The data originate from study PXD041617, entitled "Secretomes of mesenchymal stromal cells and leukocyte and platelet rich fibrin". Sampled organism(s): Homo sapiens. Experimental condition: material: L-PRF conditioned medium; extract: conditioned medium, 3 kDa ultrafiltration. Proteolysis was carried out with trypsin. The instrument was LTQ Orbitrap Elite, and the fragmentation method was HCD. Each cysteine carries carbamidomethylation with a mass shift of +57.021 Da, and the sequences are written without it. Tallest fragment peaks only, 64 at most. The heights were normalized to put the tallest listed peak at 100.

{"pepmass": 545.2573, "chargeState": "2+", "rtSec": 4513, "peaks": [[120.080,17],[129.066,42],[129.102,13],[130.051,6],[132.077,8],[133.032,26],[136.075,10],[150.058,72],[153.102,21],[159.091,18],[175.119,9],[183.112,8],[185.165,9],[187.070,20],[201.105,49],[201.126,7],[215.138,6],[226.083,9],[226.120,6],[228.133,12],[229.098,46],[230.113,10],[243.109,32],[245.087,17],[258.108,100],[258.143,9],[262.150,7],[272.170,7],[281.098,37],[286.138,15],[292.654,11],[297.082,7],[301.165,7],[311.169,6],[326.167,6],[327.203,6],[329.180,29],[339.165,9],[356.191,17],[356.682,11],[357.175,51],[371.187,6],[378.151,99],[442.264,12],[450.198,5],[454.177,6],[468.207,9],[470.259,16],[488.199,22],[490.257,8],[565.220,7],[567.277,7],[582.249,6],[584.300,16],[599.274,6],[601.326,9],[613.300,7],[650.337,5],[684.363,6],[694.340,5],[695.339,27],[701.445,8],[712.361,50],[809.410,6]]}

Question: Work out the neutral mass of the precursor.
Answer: M = (m/z − 1.00728) × 2 = 1088.500 Da.

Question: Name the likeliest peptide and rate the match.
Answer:
#1 AGEVINQPMM (99%)

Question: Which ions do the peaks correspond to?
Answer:
b2	129.066
y1	150.058
internal GE	187.070
internal PM-CO	201.105
internal QP	226.120
internal IN	228.133
internal PM	229.098
a3	230.113
internal NQ	243.109
b3	258.108
y2	281.098
internal GEV	286.138
internal VIN	327.203
a4	329.180
b4-H2O	339.165
internal INQ	356.191
b4	357.175
y3	378.151
a5	442.264
b5	470.259
y4-H2O	488.199
b6-NH3	567.277
b6	584.300
a7	684.363
b7-NH3	695.339
b7	712.361
b8	809.410

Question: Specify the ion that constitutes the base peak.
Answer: m/z 258.108 is labelled b3, which refers to the first 3 residues (AGE), charge 1+.

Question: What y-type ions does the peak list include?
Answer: y1, y2 and y3.

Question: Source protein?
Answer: Vinculin (VCL, P18206), residues 890 to 899.

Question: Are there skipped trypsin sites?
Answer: Zero missed sites.